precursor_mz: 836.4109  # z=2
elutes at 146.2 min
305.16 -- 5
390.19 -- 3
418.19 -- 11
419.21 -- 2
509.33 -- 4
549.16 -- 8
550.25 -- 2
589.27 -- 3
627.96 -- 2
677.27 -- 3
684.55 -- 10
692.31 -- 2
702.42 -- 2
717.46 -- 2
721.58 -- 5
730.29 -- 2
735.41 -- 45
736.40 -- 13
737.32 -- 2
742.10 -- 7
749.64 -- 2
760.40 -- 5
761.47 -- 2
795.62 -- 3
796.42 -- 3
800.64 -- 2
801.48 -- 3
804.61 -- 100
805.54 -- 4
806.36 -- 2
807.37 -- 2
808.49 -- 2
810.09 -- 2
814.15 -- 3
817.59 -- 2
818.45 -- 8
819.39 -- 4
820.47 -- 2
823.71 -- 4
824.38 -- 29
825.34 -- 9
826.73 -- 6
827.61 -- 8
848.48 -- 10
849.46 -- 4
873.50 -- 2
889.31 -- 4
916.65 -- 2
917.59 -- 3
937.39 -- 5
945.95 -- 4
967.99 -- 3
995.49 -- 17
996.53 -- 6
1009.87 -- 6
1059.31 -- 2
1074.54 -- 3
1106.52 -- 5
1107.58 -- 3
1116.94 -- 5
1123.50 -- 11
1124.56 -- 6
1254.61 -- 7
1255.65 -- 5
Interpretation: [Acetyl]-M[Oxidation]DLMQFLPESFKK (near certain, 99%)
Modified residues: acetylation on the N-terminus and oxidation on M1
Monoisotopic mass: 1670.8048 Da
Mass error: +1.5 ppm
Intensity explained: 50%
Bond coverage: 7 of 12
From protein: Signal peptidase complex subunit 1 (A0A8W8K4P9)
Taxon: Magallana gigas
Fragment ions: 735.41 (y6); 824.38 (b6); 995.49 (y8); 736.40 (y6 isotope); 1123.50 (y9); 418.19 (b3); 848.48 (y7); 684.55 (y11++); 825.34 (b6 isotope); 549.16 (b4); 1254.61 (y10); 996.53 (y8 isotope); 1124.56 (y9 isotope); 1255.65 (y10 isotope); 305.16 (b2); 1106.52 (y9-NH3); 937.39 (b7); 849.46 (y7 isotope); 509.33 (y4); 390.19 (a3); 1107.58 (y9-NH3 isotope); 677.27 (b5); 627.96 (y10++); 419.21 (b3 isotope); 550.25 (b4 isotope)

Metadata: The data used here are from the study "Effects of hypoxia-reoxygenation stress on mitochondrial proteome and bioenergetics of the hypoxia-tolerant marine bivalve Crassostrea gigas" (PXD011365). The analysed material came from Magallana gigas. The sample: material: gill mitochondria; extract: phosphoprotein-enriched mitochondrial proteins. The enzyme used for digestion was trypsin. Fragmentation method: CID. The fragment scans are low resolution (about ±0.5 m/z).